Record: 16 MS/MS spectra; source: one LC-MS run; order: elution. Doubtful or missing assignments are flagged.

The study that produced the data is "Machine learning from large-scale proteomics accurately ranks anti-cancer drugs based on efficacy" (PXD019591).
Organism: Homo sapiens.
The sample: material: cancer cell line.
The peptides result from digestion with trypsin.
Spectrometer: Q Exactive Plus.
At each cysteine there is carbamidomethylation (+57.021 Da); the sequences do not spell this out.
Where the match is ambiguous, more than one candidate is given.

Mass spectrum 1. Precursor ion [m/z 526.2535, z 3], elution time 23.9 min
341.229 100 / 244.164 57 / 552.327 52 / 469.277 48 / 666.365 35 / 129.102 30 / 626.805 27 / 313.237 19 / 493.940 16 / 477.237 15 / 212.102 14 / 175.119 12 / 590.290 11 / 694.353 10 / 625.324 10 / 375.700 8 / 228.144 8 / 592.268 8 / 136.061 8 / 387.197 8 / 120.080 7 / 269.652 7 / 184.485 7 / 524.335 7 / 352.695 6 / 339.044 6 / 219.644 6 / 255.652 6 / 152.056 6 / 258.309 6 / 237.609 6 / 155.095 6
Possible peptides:
* RALPNNTSSS[Phospho]PQPK | 0.70
* RALPNNTSS[Phospho]SPQPK | 0.15
* RALPNNTS[Phospho]SSPQPK | 0.10
Positional isomers that this scan does not fully resolve.
Ion assignments (best match):
y2 244.16
y4 469.28
b2 228.14
b3 341.23
b4²⁺ 219.64
b5 552.33
b6 666.37
y1-H2O 129.10
y5-H3PO4²⁺ 269.65
y6-H3PO4 625.32
b7-NH3²⁺ 375.70
a3 313.24
internal-PN 212.10

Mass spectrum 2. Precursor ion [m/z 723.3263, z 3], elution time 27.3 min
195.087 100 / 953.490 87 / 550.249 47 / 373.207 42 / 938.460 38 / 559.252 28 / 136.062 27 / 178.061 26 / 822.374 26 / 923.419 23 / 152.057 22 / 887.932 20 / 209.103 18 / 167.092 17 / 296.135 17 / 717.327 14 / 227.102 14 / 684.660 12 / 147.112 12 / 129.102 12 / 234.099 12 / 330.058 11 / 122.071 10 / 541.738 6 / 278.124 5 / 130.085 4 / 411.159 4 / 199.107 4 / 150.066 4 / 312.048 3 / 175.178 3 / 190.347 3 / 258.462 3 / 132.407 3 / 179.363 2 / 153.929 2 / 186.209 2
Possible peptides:
* GHTDTEGRPPS[Phospho]PPPTSTPEK | 0.80
* GHTDT[Phospho]EGRPPSPPPTSTPEK | 0.10
Positional isomers that this scan does not fully resolve.
Ion assignments (best match):
y1 147.11
y3 373.21
y9 953.49
b2 195.09
b3 296.14
b4 411.16
y1-H2O 129.10
y1-NH3 130.09
y17-H3PO4²⁺ 887.93
y18-H3PO4²⁺ 938.46
b3-H2O 278.12
b11-H3PO4²⁺ 559.25
a2 167.09
parent-H2O³⁺ 717.33
internal-PT 199.11
internal-PE 227.10

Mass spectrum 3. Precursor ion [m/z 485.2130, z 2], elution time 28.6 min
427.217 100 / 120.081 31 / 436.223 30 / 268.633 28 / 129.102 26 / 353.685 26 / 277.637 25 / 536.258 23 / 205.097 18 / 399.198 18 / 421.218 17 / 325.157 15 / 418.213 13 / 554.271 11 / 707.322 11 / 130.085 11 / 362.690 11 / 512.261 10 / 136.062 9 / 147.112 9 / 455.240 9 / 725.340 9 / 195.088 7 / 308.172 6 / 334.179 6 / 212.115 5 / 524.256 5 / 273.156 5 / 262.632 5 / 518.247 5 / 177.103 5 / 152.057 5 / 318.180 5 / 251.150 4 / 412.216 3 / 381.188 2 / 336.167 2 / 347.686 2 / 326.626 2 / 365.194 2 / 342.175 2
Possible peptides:
* FGLHGSS[Phospho]GK | 0.60
* FGLHGS[Phospho]SGK | 0.35
Positional isomers that this scan does not fully resolve.
Ion assignments (best match):
y1 147.11
y6²⁺ 326.63
b2 205.10
b3 318.18
b4 455.24
b5 512.26
y1-H2O 129.10
y1-NH3 130.09
y3-H3PO4 273.16
y6-H3PO4 554.27
y6-H3PO4²⁺ 277.64
y7-H3PO4²⁺ 334.18
y8-H3PO4²⁺ 362.69
b8-H3PO4 725.34
a2 177.10
parent-H3PO4²⁺ 436.22
internal-GLH 308.17
internal-GLHG 365.19
imm. F 120.08

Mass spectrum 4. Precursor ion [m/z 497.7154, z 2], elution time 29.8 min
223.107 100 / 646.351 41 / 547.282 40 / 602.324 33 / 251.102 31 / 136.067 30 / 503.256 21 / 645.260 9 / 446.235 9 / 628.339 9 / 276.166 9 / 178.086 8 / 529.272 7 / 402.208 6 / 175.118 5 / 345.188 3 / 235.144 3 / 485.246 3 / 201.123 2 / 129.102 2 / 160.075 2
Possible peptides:
* SYVTTS[Phospho]TR | 0.75
* SYVTT[Phospho]STR | 0.20
Positional isomers that this scan does not fully resolve.
Ion assignments (best match):
y1 175.12
y2 276.17
y5 645.26
b2 251.10
y3-H3PO4 345.19
y4-H3PO4 446.24
y5-H3PO4 547.28
y6-H3PO4 646.35
a2 223.11
internal-VT 201.12

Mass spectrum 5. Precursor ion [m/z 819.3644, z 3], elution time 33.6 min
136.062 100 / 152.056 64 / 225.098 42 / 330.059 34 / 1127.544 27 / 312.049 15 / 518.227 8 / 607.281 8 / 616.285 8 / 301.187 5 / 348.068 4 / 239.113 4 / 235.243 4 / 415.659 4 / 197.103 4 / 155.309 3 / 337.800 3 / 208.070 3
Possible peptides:
* SHTSEGAHLDIT[Phospho]PNSGAAGNSAGPK | 0.55
Ion assignments:
y3 301.19
y13 1127.54
b2 225.10
b10²⁺ 518.23
b12-H3PO4²⁺ 616.29
a2 197.10

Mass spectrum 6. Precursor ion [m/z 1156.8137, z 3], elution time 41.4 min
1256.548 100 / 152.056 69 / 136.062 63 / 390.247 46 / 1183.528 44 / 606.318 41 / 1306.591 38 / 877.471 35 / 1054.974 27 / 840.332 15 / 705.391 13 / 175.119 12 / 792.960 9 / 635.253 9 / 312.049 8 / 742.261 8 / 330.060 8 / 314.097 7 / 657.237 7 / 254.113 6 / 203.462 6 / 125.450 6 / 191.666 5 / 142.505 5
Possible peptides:
* TTS[Phospho]EDNEVFGEADANQNNGTSSQDTAVTDSKR | 0.45
* TT[Phospho]SEDNEVFGEADANQNNGTSSQDTAVTDSKR | 0.30
* T[Phospho]TSEDNEVFGEADANQNNGTSSQDTAVTDSKR | 0.15
Positional isomers that this scan does not fully resolve.
Ion assignments (best match):
y1 175.12
y3 390.25
y5 606.32
y6 705.39
y8 877.47
y20²⁺ 1054.97
y23²⁺ 1183.53
y25²⁺ 1306.59

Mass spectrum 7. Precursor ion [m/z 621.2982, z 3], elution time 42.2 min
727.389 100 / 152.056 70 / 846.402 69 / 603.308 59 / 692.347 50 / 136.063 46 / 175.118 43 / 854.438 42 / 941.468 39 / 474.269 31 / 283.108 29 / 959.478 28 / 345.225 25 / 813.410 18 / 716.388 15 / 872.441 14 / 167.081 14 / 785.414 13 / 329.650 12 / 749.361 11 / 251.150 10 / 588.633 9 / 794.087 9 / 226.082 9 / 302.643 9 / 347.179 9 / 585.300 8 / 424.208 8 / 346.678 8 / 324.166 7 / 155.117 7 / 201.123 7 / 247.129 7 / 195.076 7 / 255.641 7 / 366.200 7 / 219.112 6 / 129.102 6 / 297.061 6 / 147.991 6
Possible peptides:
* LHNQQALSSS[Phospho]IEEGLR | 0.75
* LHNQQALSS[Phospho]SIEEGLR | 0.15
* LHNQQALS[Phospho]SSIEEGLR | 0.05
Positional isomers that this scan does not fully resolve.
Ion assignments (best match):
y1 175.12
y3 345.23
y4 474.27
y5 603.31
y6 716.39
y13²⁺ 749.36
b2 251.15
b4²⁺ 247.13
b6 692.35
b6²⁺ 346.68
y5-H2O 585.30
y7-H3PO4 785.41
y8-H3PO4 872.44
y9-H3PO4 959.48
b3-H2O 347.18
b5-NH3²⁺ 302.64
parent-H3PO4³⁺ 588.63

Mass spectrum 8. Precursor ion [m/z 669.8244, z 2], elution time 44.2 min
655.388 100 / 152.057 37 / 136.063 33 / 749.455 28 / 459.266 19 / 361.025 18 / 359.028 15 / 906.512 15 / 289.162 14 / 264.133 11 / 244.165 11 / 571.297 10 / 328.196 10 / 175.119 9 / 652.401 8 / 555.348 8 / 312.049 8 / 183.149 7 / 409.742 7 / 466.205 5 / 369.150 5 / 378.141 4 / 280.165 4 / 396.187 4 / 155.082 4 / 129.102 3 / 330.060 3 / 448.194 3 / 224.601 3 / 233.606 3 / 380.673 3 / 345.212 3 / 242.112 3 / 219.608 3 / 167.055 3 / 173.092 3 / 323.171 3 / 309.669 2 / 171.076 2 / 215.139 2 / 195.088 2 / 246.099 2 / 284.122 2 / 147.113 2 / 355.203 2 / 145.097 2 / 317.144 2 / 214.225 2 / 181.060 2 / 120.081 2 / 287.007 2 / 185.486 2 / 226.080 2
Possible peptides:
* ATSGSS[Phospho]LPVGINR | 0.50
* ATSGS[Phospho]SLPVGINR | 0.45
Positional isomers that this scan does not fully resolve.
Ion assignments (best match):
y1 175.12
y2 289.16
y4 459.27
y6 655.39
y6²⁺ 328.20
b2 173.09
b4 317.14
b2-H2O 155.08
b3-H2O 242.11
a2 145.10
internal-S[Phospho]LP 378.14

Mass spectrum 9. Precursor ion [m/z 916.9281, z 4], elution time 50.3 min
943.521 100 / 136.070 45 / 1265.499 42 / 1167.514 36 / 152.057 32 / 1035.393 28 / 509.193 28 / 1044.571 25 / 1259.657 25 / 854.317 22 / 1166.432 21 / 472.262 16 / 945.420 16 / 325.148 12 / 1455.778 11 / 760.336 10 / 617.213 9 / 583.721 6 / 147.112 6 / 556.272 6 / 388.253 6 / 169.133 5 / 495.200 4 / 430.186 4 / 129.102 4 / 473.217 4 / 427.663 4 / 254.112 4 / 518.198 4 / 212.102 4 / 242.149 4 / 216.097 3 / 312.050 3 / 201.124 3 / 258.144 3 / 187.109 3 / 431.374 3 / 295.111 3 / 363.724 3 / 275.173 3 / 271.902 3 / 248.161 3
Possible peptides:
* SHT[Phospho]PNPASYMVPSSASTSVNNPVSQTPSSGQVIQK | 0.70
* S[Phospho]HTPNPASYMVPSSASTSVNNPVSQTPSSGQVIQK | 0.20
Positional isomers that this scan does not fully resolve.
Ion assignments (best match):
y1 147.11
y2 275.17
y3 388.25
y9 943.52
y9²⁺ 472.26
y10 1044.57
y12 1259.66
y14 1455.78
b5 617.21
b9 1035.39
b9²⁺ 518.20
b10 1166.43
b10²⁺ 583.72
b11 1265.50
y1-H2O 129.10
y2-NH3 258.14
b8-H2O 854.32
b8-H2O²⁺ 427.66
b9-H2O²⁺ 509.19
b11-H3PO4 1167.51
internal-SV 187.11
internal-PN 212.10
internal-SQ 216.10
internal-IQ 242.15
internal-YM 295.11
internal-PSSGQV 556.27

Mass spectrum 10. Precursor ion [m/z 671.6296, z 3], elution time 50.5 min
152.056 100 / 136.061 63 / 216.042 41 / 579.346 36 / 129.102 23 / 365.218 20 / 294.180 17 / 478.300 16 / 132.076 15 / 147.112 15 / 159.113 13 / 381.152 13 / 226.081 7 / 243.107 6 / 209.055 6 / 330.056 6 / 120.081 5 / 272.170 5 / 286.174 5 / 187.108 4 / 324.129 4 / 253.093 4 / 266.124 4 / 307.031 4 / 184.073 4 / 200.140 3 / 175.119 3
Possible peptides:
* NQGAHDPDY[Phospho]ENITLAFK | 0.90
Modified residues: phosphorylation on Y9
Molecular formula: C85H126N23O32P
Theoretical neutral mass: 2011.8677 Da
Explained intensity: 48%
Ion assignments:
y1 147.11
y2 294.18
y3 365.22
y4 478.30
y5 579.35
b2 243.11
y1-H2O 129.10
b2-NH3 226.08
internal-GAH 266.12
internal-TLA 286.17
internal-AHD 324.13
internal-GAHD 381.15
imm. F 120.08
imm. Y(ph) 216.04

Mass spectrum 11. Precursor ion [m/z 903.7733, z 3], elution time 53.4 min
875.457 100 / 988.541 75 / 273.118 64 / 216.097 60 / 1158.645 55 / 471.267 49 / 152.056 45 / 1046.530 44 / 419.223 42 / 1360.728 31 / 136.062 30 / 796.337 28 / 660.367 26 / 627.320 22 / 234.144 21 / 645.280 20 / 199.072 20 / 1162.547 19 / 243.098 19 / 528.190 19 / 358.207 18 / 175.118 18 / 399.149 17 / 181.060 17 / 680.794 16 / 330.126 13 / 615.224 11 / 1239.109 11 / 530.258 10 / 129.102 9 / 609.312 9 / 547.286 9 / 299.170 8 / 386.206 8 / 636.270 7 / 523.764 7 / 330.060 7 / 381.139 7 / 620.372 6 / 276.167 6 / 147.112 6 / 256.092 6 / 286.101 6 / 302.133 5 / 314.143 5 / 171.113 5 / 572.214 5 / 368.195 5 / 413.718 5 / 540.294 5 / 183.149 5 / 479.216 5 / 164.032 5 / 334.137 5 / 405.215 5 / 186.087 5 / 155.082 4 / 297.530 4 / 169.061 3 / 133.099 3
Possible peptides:
* SQGLSQLYHNQS[Phospho]QGLLSQLQGQSK | 0.45
* SQGLSQLY[Phospho]HNQSQGLLSQLQGQSK | 0.30
* SQGLS[Phospho]QLYHNQSQGLLSQLQGQSK | 0.10
Positional isomers that this scan does not fully resolve.
Ion assignments (best match):
y1 147.11
y2 234.14
y4 419.22
y5 547.29
y6 660.37
y8 875.46
y9 988.54
y11 1158.65
y20²⁺ 1162.55
b2 216.10
b3 273.12
b4 386.21
y1-H2O 129.10
y5-NH3 530.26
b2-NH3 199.07
b3-NH3 256.09
b4-H2O 368.20
b14-NH3²⁺ 796.34
a4 358.21
internal-GL 171.11
internal-QG 186.09
internal-QGL 299.17
internal-QGQ 314.14
internal-QLY 405.22

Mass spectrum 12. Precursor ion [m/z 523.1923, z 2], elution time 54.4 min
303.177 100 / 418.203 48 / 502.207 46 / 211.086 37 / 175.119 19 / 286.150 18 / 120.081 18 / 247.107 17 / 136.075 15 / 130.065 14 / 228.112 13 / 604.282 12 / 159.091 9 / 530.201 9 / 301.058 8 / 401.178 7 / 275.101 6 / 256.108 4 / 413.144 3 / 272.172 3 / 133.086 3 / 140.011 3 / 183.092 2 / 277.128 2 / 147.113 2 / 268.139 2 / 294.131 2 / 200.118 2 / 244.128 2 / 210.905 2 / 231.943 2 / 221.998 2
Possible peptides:
* [Gln->pyro-Glu]-QYS[Phospho]WDQR | 0.99
Modified residues: cyclisation to pyroglutamate on the N-terminus and phosphorylation on S3
Molecular formula: C43H57N12O17P
Theoretical neutral mass: 1044.3702 Da
Explained intensity: 61%
Ion assignments:
y1 175.12
y2 303.18
y3 418.20
y4 604.28
b2 275.10
y2-NH3 286.15
y3-NH3 401.18
y4-NH3²⁺ 294.13
b4-H3PO4 530.20
a2 247.11
imm. Y 136.08
imm. W 159.09

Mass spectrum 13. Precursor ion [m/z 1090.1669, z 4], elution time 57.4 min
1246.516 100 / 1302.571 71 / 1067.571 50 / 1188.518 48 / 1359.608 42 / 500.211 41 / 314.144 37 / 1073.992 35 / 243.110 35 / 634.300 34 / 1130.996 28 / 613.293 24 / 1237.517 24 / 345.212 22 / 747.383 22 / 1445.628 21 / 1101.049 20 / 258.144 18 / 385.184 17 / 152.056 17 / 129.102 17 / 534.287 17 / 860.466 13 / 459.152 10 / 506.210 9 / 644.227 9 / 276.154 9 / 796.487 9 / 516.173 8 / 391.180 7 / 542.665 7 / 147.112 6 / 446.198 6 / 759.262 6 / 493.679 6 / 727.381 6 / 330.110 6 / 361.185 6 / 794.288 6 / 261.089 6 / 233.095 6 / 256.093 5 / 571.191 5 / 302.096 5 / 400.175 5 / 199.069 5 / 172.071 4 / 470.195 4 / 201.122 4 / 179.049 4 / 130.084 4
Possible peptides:
* MES[Phospho]EGGADDS[Phospho]AEEGDLLDDDDNEDRGDDQLELIKDDEK | 0.90
Modified residues: phosphorylation on S3 and phosphorylation on S10
Molecular formula: C165H259N45O87P2S
Theoretical neutral mass: 4356.6422 Da
Explained intensity: 45%
Ion assignments:
y1 147.11
y2 276.15
y3 391.18
y4 506.21
y5 634.30
y6 747.38
y7 860.47
y18²⁺ 1073.99
y21²⁺ 1246.52
y23²⁺ 1359.61
y25²⁺ 1445.63
b2 261.09
y1-H2O 129.10
y1-NH3 130.08
y2-H2O 258.14
y21-H2O²⁺ 1237.52
b3-H3PO4 330.11
b4-H3PO4 459.15
b5-H3PO4 516.17
b7-H3PO4 644.23
b8-H3PO4 759.26
a2 233.10
internal-ADD 302.10

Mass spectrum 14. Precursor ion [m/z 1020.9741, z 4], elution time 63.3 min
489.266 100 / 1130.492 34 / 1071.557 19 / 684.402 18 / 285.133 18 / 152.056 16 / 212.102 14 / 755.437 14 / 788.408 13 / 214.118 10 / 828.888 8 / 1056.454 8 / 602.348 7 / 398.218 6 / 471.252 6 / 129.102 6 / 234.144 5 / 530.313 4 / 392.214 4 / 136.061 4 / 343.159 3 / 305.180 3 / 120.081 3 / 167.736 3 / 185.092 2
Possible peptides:
* FHINWEDNTEKLEDAESSNPNLQSLLS[Phospho]TDALPSASK | 0.60
* FHINWEDNTEKLEDAESSNPNLQSLLST[Phospho]DALPSASK | 0.20
* FHINWEDNTEKLEDAESSNPNLQS[Phospho]LLSTDALPSASK | 0.05
Positional isomers that this scan does not fully resolve.
Ion assignments (best match):
y2 234.14
y3 305.18
y4 392.21
y5 489.27
y6 602.35
y8 788.41
b2 285.13
b3 398.22
b8 1056.45
b13²⁺ 828.89
b19²⁺ 1130.49
y1-H2O 129.10
y5-H2O 471.25
y11-H3PO4 1071.56
internal-PS 185.09
internal-NP 212.10
internal-PSAS 343.16
imm. F 120.08

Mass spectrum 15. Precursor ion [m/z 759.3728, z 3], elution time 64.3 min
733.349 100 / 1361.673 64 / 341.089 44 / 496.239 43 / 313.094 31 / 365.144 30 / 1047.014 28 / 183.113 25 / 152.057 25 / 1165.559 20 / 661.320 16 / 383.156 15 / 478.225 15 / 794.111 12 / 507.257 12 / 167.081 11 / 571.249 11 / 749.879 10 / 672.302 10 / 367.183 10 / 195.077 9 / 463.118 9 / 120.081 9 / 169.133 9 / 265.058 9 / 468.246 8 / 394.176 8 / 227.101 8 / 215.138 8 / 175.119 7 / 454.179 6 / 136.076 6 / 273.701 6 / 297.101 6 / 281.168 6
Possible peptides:
* LS[Phospho]PTSLVHPVMSTLPELSCK | 0.80
* LSPTS[Phospho]LVHPVMSTLPELSCK | 0.05
Positional isomers that this scan does not fully resolve.
Ion assignments (best match):
y3 394.18
y4 507.26
y6 733.35
y6²⁺ 367.18
y10 1165.56
y12 1361.67
y13²⁺ 749.88
b2-H3PO4 183.11
b5-H3PO4 468.25

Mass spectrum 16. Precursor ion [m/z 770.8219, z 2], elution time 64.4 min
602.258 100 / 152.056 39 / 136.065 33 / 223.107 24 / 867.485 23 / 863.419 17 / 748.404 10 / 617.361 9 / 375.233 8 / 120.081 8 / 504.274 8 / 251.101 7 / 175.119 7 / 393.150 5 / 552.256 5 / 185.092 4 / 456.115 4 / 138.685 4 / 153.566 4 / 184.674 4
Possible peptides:
* SYSPY[Phospho]DMLESIR | 0.80
* SYS[Phospho]PYDMLESIR | 0.20
Positional isomers that this scan does not fully resolve.
Ion assignments (best match):
y1 175.12
y3 375.23
y4 504.27
y5 617.36
y6 748.40
y7 863.42
y9²⁺ 602.26
b2 251.10
a2 223.11
internal-SP 185.09
internal-PY[Phospho]D 456.12